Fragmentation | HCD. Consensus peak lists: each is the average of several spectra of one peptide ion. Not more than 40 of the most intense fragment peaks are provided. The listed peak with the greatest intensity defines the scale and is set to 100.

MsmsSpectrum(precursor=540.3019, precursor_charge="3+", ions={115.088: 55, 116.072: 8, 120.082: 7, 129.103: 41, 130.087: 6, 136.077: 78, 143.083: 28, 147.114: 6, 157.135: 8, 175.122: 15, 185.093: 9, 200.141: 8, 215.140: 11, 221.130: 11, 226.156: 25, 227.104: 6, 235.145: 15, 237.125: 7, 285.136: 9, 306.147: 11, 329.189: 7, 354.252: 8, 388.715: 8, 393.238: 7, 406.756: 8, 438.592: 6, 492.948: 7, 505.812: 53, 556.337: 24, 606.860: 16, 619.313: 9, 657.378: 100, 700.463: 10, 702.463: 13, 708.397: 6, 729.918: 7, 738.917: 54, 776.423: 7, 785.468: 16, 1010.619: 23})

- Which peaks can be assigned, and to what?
  175.12  y1 +R
657.38  y6
329.19  y6^2+
785.47  y7 +K
393.24  y7^2+
1010.62  y9 +PK
505.81  y9^2+
556.34  y10^2+ +T
606.86  y11^2+ +T
438.59  y12^3+ +T
738.92  y13^2+ +Y
492.95  y13^3+
143.08  b1 +(+43.01)-V
306.15  b2 +Y
729.92  y13-H2O^2+
115.09  a1
226.16  int(PK)
354.25  int(PKK)
136.08  imm(Y)

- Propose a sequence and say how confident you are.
  (+43.01)-VYTTTPKKPNSALR (very strong, 99%)